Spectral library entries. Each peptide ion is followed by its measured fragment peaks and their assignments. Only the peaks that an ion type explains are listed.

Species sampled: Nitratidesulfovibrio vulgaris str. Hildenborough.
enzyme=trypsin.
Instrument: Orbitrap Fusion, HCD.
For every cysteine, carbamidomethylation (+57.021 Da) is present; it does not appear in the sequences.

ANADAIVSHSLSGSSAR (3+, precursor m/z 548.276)
110.072 <168> "imm. H", 157.134 <82> "internal AI-CO"
158.093 <187> "a2", 169.062 <375> "b2-NH3"
175.120 <151> "y1", 185.130 <112> "internal AI"
186.088 <833> "b2", 187.072 <83> "internal AD"
225.099 <188> "internal SH", 240.099 <92> "b3-NH3"
257.126 <136> "b3", 258.110 <276> "internal ADA"
300.157 <154> "internal DAI", 312.132 <51> "internal SHS"
324.168 <52> "internal VSH", 355.126 <282> "b4-NH3"
371.194 <109> "internal ADAI", 372.152 <104> "b4"
426.165 <106> "b5-NH3", 442.226 <142> "y9-H2O(2+)"
451.230 <411> "y9(2+)", 477.244 <220> "y5"
485.741 <187> "y10-H2O(2+)", 494.746 <423> "y10(2+)"
535.276 <117> "y11-H2O(2+)", 544.281 <374> "y11(2+)"
564.276 <495> "y6", 591.819 <52> "y12-H2O(2+)"
600.824 <278> "y12(2+)", 627.338 <69> "y13-H2O(2+)"
636.343 <377> "y13(2+)", 677.361 <367> "y7"
684.849 <96> "y14-H2O(2+)", 693.855 <373> "y14(2+)"
720.371 <60> "y15-H2O(2+)", 729.374 <409> "y15(2+)"
746.382 <77> "y8-H2O", 764.394 <999> "y8"
901.447 <408> "y9", 970.473 <65> "y10-H2O"
988.486 <881> "y10", 1087.552 <446> "y11"
How sure: 99%

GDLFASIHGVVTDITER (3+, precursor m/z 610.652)
110.072 <429> "imm. H", 120.081 <597> "imm. F"
175.120 <145> "y1", 286.140 <152> "b3"
518.297 <220> "y4", 548.788 <119> "b11(2+)"
563.800 <727> "y10(2+)", 699.379 <238> "y13(2+)"
734.370 <406> "y6", 772.912 <538> "y14(2+)"
833.439 <402> "y7", 989.531 <999> "y9"
1126.597 <184> "y10"
How sure: 99%